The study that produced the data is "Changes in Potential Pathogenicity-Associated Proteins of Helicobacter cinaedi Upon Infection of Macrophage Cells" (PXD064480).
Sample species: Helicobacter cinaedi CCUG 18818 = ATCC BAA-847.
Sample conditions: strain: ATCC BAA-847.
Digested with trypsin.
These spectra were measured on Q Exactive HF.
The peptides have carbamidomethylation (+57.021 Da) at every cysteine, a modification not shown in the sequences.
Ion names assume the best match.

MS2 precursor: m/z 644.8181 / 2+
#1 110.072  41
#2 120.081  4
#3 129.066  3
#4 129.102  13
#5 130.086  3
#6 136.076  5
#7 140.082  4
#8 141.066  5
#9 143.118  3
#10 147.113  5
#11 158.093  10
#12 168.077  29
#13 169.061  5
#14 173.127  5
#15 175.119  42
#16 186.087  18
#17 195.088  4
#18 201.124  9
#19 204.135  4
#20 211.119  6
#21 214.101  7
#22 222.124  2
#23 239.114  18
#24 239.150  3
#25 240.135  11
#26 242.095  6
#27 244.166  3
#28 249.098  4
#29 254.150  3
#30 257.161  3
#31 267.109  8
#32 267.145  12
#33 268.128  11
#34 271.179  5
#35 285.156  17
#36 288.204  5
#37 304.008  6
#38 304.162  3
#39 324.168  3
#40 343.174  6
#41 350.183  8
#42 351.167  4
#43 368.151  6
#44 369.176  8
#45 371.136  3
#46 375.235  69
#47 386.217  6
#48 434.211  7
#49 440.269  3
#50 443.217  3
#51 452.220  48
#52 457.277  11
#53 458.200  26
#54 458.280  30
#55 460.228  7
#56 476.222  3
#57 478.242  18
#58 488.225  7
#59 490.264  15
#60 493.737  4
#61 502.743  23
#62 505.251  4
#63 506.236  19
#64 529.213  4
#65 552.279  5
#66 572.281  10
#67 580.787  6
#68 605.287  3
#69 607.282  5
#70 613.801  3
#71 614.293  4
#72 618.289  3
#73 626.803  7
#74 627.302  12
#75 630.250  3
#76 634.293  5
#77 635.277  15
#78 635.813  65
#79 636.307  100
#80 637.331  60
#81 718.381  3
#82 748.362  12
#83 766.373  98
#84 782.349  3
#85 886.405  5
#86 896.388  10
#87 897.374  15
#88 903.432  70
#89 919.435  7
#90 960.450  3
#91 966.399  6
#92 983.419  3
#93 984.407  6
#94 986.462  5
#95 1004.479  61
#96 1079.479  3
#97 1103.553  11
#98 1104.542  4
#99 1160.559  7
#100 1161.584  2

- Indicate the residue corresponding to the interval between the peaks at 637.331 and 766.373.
  Peak-to-peak difference 129.042; matches glutamate (E), residue mass 129.043.

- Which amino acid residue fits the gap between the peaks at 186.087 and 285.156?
  Here the gap is 99.069, a match for valine (V) with its residue mass of 99.068.

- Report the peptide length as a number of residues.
  It contains 11 residues.

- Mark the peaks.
  175.119 [y(1) +R], 288.204 [y(2) +I], 375.235 [y(3) +S], 490.264 [y(4) +D], 637.331 [y(5) +F], 766.373 [y(6) +E], 903.432 [y(7) +H], 452.220 [y(7)^2], 1004.479 [y(8) +T], 502.743 [y(8)^2], 1103.553 [y(9) +V], 552.279 [y(9)^2], 1160.559 [y(10) +G], 580.787 [y(10)^2], 186.087 [b(2) +QG], 285.156 [b(3) +V], 271.179 [y(2)-NH3], 748.362 [y(6)-H2O], 886.405 [y(7)-NH3], 443.217 [y(7)-H2O^2], 986.462 [y(8)-H2O], 493.737 [y(8)-H2O^2], 572.281 [y(10)-NH3^2], 168.077 [b(2)-H2O], 169.061 [b(2)-NH3], 267.145 [b(3)-H2O], 268.128 [b(3)-NH3], 369.176 [b(4)-NH3], 505.251 [b(5)-H2O], 506.236 [b(5)-NH3], 634.293 [b(6)-H2O], 635.277 [b(6)-NH3], 782.349 [b(7)-NH3], 896.388 [b(8)-H2O], 897.374 [b(8)-NH3], 983.419 [b(9)-H2O], 984.407 [b(9)-NH3], 158.093 [a(2)], 257.161 [a(3)], 635.813 [precursor-H2O^2], 636.307 [precursor-NH3^2], 173.127 [internal-VT-CO], 201.124 [internal-VT], 211.119 [internal-TH-CO], 239.114 [internal-TH], 249.098 [internal-HE-H2O], 267.109 [internal-HE], 110.072 [H immonium], 120.081 [F immonium]

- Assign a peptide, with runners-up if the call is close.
  QGVTHEFDSIR
Posterior probability: 0.99